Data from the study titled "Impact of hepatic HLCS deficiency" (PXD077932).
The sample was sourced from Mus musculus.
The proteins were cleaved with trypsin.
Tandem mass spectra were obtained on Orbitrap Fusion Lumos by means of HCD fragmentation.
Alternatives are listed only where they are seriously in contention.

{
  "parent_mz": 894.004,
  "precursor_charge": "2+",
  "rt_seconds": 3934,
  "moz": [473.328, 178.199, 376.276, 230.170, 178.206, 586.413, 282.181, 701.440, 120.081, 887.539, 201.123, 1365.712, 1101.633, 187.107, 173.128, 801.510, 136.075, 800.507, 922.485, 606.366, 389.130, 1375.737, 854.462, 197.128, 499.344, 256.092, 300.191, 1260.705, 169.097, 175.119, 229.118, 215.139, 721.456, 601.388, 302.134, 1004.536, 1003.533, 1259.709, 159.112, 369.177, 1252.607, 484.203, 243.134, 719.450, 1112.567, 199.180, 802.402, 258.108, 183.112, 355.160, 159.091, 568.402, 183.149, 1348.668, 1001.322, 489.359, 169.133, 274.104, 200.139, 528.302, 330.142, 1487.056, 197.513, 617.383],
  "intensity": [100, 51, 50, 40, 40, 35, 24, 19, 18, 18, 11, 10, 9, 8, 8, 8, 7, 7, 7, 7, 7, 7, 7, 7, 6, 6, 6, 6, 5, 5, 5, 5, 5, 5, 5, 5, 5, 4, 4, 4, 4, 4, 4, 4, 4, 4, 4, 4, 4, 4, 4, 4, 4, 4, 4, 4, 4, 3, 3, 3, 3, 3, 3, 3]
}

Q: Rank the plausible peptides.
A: VSLLDGTDVSVDLPK[+229.1629]
Conf.: almost certain

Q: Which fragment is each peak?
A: 473.328 [y2], 376.276 [y1], 230.170 [intact tag], 586.413 [y3], 282.181 [b3-H2O], 701.440 [y4], 887.539 [y6], 201.123 [int SL], 1101.633 [y8], 187.107 [b2], 173.128 [int SL-CO], 801.510 [y5 M+1], 800.507 [y5], 389.130 [int DGTD], 256.092 [int DGT-H2O], 300.191 [b3], 1260.705 [y10 M+1], 169.097 [b2-H2O], 229.118 [int LD], 302.134 [int DVS], 1259.709 [y10], 159.112 [a2], 183.112 [int SL-H2O], 568.402 [y3-H2O], 274.104 [int DGT], 528.302 [b5]